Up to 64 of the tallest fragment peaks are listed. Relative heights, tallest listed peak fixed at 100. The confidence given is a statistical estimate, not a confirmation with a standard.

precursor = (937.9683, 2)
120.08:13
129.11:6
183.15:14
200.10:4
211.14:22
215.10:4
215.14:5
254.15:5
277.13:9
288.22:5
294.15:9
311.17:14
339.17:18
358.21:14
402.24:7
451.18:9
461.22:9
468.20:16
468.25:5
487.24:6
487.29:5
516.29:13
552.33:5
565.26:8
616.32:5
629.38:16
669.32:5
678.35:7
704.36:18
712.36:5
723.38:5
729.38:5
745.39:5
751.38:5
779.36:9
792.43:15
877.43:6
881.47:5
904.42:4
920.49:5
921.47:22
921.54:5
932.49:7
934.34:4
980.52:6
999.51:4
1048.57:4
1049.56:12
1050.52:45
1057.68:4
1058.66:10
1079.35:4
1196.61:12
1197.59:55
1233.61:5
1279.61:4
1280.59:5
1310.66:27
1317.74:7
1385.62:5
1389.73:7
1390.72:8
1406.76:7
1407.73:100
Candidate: (pyro)-QNLEPLFEQYINDLR (fairly high)
Molecular formula: C85H127N21O27 | Theoretical neutral mass: 1873.9210 Da | Intensity explained: 52% | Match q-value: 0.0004 | Precursor neutral mass: 1873.922 Da
Annotation: 921.47 y7, 1050.52 y8, 1197.59 y9, 1310.66 y10, 1407.73 y11, 704.36 y11++, 565.26 b5, 678.35 b6, 1389.73 y11-H2O, 1390.72 y11-NH3, 451.18 b4-NH3, 311.17 a3, 183.15 int PL-CO, 211.14 int PL, 120.08 imm F

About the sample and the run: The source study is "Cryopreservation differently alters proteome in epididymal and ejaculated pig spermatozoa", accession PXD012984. The sample comes from Sus scrofa domesticus. Sperm pellets extracted in urea/thiourea/CHAPS buffer, cleaned by 1D SDS-PAGE, in-gel trypsin digestion; nanoLC C18 180 min gradient on TripleTOF 5600, data-dependent acquisition for the spectral library and SWATH for quantification. Recorded for this sample: material: spermatozoa. The protein sample was treated with trypsin for digestion. Instrument = TripleTOF 5600.